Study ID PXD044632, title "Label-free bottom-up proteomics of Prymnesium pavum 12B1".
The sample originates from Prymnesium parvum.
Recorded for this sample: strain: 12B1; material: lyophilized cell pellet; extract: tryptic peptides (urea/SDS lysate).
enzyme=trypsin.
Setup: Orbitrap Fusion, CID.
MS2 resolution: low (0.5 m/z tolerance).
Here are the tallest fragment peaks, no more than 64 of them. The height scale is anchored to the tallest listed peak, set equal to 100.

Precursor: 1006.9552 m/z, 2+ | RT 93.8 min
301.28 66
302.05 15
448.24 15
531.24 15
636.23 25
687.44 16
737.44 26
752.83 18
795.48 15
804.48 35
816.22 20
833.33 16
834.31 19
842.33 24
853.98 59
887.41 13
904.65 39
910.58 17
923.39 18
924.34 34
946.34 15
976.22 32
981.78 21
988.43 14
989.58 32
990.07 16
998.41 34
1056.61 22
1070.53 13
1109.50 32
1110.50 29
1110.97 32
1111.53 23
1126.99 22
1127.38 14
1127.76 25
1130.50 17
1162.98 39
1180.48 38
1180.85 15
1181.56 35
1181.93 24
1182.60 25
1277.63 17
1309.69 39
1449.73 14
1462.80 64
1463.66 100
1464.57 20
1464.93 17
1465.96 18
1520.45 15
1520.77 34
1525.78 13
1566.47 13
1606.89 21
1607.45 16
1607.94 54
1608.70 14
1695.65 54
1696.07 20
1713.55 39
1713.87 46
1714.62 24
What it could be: {"FC(+57.02)VSGPGGAAGEWTSTFPGK": "99%"}
Monoisotopic mass: 2011.9098 Da | Matched intensity: 25% | Cleavages seen: 9 of 19 | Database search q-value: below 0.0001 | Protein match: DUF6815 domain-containing protein (AB1Y20_007613, A0AB34IVD7) | Organism: Prymnesium parvum | Precursor neutral mass: 2011.896 Da
Interpreted peaks:
* 301.28 = y(3)+
* 448.24 = y(4)+
* 531.24 = y(5)-H2O+
* 636.23 = y(6)+
* 687.44 = b(7)-H2O+
* 737.44 = y(7)+
* 833.33 = b(9)+
* 904.65 = b(10)+
* 923.39 = y(8)+
* 998.41 = p-H2O++
* 1109.50 = y(10)+
* 1180.48 = y(11)+
* 1462.80 = y(15)+
* 1606.89 = y(17)+